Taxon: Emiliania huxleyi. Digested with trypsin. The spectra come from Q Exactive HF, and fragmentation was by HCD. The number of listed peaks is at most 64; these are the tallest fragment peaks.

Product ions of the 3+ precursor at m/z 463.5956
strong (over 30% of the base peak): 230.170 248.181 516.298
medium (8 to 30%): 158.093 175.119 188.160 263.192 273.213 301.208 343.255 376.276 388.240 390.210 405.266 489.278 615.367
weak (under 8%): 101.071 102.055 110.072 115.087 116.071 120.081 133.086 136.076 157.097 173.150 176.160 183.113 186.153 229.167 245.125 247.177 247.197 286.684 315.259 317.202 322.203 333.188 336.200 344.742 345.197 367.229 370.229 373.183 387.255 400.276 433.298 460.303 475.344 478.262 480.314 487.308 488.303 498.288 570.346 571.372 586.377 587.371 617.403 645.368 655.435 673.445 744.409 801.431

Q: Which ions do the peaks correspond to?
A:
175.119: y1 +R
333.188: y3 +AS
390.210: y4 +G
489.278: y5 +V
645.368: y7 +GV
301.208: b1 +[TMT6plex]-A
388.240: b2 +S
516.298: b3 +Q
615.367: b4 +V
744.409: b5 +E
801.431: b6 +G
158.093: y1-NH3
245.125: y2-NH3
373.183: y4-NH3
370.229: b2-H2O
498.288: b3-H2O
273.213: a1
488.303: a3
587.371: a4
101.071: imm Q
102.055: imm E
230.170: whole tag

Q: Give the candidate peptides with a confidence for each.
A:
#1 [TMT6plex]-ASQVEGVVGASR	near certain, 99%

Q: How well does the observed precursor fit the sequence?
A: Theory gives m/z 463.5947; the error is then +2.0 ppm.